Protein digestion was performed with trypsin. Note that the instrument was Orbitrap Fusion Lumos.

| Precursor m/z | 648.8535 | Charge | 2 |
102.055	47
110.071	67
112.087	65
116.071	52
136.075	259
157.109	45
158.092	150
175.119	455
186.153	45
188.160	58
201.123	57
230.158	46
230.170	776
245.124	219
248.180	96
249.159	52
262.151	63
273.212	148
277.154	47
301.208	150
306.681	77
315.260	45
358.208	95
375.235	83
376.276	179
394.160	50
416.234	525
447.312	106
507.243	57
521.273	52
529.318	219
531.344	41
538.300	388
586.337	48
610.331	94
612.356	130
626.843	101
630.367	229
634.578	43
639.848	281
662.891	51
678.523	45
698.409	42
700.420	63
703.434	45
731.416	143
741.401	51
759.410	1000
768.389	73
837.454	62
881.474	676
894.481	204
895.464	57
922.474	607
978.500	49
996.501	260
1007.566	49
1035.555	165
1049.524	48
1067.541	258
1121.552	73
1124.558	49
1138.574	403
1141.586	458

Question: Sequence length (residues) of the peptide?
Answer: It contains 9 residues.

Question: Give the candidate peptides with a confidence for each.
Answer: (tmt)-ADLTEYLSR
Probability: 0.99
Not ruled out: none

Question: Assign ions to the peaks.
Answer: Imm-E at 102.06, Imm-R-NH3 at 112.09, Imm-Y at 136.08, y1-H2O at 157.11, y1-NH3 at 158.09, y1 at 175.12, internal LS at 201.12, cleaved tag at 230.17, y2-NH3 at 245.12, internal YL-CO at 249.16, y2 at 262.15, a1 at 273.21, internal YL at 277.15, b1 at 301.21, y3-NH3 at 358.21, y3 at 375.24, internal TEY at 394.16, b2 at 416.23, internal LTEY at 507.24, y4-NH3 at 521.27, b3 at 529.32, y4 at 538.30, b4-H2O at 612.36, b4 at 630.37, prec-H2O²⁺ at 639.85, a5 at 731.42, b5-H2O at 741.40, b5 at 759.41, y6 at 768.39, y7 at 881.47, a6 at 894.48, b6 at 922.47, y8 at 996.50, a7 at 1007.57, b7 at 1035.56

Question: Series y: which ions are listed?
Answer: y1, y2, y3, y4, y6, y7 and y8.

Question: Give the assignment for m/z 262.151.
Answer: The peak at m/z 262.151 is the ion y2, which here means the last 2 residues (SR), charge 1+.

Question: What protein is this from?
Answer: Cytochrome b-c1 complex subunit 1, mitochondrial (UQCRC1, A0A8P0NEI5), residues 215 to 223.